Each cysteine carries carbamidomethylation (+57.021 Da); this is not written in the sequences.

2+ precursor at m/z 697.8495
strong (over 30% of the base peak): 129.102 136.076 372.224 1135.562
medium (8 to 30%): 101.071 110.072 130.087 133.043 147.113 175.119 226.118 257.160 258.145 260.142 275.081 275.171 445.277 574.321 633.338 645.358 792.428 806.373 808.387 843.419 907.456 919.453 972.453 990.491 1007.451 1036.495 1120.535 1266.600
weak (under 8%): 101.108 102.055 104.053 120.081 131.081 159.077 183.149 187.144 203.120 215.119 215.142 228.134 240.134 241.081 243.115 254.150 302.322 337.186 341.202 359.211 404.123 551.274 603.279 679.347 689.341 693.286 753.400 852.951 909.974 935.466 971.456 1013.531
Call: KMVEDFAEGLQK
Assignment confidence: confident
Next best: none
Mods: none; Chemical formula: C61H99N15O20S; Error: -4.8 ppm; Explained intensity: 52%; Backbone bonds with an ion: 11 of 11; Protein match: SSU ribosomal protein S19E (QR46_4253, A0A132NP83); Protein positions: 128-139; Precursor neutral mass: 1393.684 Da; Stretches of unproven order: none
Marked peaks:
imm Q 101.071
a1 101.108
imm E 102.055
imm M 104.053
imm F 120.081
y1-H2O 129.102
y1-NH3 130.087
y1 147.113
b2-NH3 243.115
y2-H2O 257.160
y2-NH3 258.145
b2 260.142
y2 275.171
b3-H2O 341.202
b3 359.211
y4 445.277
y5 574.321
b5 603.279
y6 645.358
precursor-NH3 2+ 689.341
y7 792.428
y8 907.456
b9 1007.451
y9 1036.495
b10 1120.535
y10 1135.562
y11 1266.600

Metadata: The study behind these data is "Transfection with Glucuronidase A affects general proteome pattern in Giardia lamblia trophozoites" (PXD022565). The sample under study is from Giardia duodenalis assemblage B. Conditions of this sample: strain: WBC6; material: trophozoites; genotype: wild type (untransfected); medium: modified TYI-S-33. Enzyme: trypsin. Instrument and fragmentation method: Q Exactive HF, HCD.